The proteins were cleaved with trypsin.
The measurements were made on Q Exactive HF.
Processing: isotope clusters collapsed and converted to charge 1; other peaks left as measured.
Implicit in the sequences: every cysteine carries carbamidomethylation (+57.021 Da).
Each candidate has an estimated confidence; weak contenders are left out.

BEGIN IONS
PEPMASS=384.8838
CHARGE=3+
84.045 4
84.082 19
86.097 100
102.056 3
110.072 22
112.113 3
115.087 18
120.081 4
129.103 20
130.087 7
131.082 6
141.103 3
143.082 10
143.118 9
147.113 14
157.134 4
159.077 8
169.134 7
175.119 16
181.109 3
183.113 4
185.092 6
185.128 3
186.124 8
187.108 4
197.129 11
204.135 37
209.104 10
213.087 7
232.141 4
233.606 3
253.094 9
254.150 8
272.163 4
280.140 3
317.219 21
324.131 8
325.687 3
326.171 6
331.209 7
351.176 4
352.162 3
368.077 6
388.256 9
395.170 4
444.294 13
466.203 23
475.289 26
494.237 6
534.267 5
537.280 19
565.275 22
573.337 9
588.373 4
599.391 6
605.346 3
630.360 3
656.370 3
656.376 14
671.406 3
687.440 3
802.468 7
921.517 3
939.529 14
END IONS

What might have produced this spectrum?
{"AAAHDVLSALGK": "confident, 99%"}

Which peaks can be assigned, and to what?
147.113,y1
204.135,y2
317.219,y3
388.256,y4
475.289,y5
588.373,y6
687.440,y7
802.468,y8
939.529,y9
143.082,b2
351.176,b4
466.203,b5
233.606,b5^2
565.275,b6
129.103,y1-H2O
130.087,y1-NH3
187.108,y2-NH3
921.517,y9-H2O
115.087,a2
186.124,a3
537.280,a6
131.082,internal SA-CO
157.134,internal AL-CO
159.077,internal SA
181.109,internal AH-CO
185.128,internal AL
209.104,internal AH
253.094,internal HD
254.150,internal LSA-H2O
272.163,internal LSA
280.140,internal AAH
324.131,internal AHD
352.162,internal HDV
395.170,internal AAHD
84.082,Imm-K-NH3
86.097,Imm-L/I
110.072,Imm-H

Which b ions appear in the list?
b2, b4, b5 and b6.